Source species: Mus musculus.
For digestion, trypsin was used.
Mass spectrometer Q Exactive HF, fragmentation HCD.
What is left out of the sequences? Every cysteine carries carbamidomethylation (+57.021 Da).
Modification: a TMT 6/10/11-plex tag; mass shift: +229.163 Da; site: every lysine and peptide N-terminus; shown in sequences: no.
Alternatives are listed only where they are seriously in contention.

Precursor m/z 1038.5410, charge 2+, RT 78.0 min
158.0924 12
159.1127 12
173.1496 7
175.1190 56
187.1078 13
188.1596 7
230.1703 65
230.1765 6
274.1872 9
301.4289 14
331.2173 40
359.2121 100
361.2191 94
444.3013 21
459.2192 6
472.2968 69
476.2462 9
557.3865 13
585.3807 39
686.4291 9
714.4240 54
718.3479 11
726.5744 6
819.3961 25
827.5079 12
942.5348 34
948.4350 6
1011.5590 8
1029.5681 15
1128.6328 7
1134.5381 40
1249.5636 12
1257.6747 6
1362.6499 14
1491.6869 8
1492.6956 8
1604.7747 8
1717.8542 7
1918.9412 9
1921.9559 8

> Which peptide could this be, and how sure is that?
  ELLELDSVETGGQDSVR: very high

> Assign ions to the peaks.
158.0924: y1-NH3, 159.1127: int(SV-CO), 175.1190: y1, 187.1078: int(SV), 230.1703: intact tag, 274.1872: y2, 331.2173: a1, 359.2121: b1, 361.2191: y3, 444.3013: a2, 459.2192: y4-NH3, 472.2968: b2, 476.2462: y4, 557.3865: a3, 585.3807: b3, 686.4291: a4, 714.4240: b4, 718.3479: y7, 819.3961: y8, 827.5079: b5, 942.5348: b6, 948.4350: y9, 1011.5590: b7-H2O, 1029.5681: b7, 1128.6328: b8, 1134.5381: y11, 1249.5636: y12, 1257.6747: b9, 1362.6499: y13, 1491.6869: y14, 1492.6956: y14 M+1, 1604.7747: y15, 1717.8542: y16

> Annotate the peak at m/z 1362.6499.
m/z 1362.6499 is assigned as y13, that is, the last 13 residues (LDSVETGGQDSVR), charge 1+.

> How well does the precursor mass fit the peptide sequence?
With a calculated m/z of 1038.5365, the error comes to +4.3 ppm.